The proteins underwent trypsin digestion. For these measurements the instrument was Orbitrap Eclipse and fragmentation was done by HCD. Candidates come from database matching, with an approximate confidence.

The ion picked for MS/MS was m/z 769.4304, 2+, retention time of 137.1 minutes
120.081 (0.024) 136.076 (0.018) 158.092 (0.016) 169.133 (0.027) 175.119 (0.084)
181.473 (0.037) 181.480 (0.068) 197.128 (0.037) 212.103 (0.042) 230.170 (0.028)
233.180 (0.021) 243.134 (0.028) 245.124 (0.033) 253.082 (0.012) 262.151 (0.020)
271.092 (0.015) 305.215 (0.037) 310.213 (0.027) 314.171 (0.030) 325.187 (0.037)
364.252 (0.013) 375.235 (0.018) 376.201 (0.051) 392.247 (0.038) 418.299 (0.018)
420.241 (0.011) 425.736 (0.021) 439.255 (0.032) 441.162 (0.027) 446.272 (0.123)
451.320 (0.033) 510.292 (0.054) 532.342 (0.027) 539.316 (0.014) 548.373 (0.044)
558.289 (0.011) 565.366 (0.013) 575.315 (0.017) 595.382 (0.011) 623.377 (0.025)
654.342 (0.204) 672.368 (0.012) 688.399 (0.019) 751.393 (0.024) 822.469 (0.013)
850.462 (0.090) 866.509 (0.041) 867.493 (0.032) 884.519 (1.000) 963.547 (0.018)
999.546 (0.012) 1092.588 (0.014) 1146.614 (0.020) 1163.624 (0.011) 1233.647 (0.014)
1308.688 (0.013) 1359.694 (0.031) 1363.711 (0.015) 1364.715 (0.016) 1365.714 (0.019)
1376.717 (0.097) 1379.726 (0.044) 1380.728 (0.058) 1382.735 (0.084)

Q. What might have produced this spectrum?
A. [TMTpro]-SFDPVLEALSR (confidence 0.99)

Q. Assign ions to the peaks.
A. 120.081: imm(F); 158.092: y1-NH3; 169.133: int(PV-CO); 175.119: y1; 197.128: int(PV); 243.134: int(LE); 245.124: y2-NH3; 262.151: y2; 305.215: intact tag; 310.213: int(PVL); 314.171: int(LEA); 364.252: a1; 375.235: y3; 392.247: b1; 439.255: int(PVLE); 446.272: y4; 510.292: int(PVLEA); 539.316: b2; 558.289: y5-NH3; 575.315: y5; 623.377: int(PVLEAL); 654.342: b3; 688.399: y6; 751.393: b4; 822.469: a5; 850.462: b5; 866.509: y8-H2O; 867.493: y8-NH3; 884.519: y8; 963.547: b6; 999.546: y9; 1092.588: b7; 1146.614: y10; 1163.624: b8

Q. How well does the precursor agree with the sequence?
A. We calculate m/z 769.4309, so the error is -0.7 ppm.

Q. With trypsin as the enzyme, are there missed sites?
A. Count: 0.

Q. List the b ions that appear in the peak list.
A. b1, b2, b3, b4, b5, b6, b7 and b8.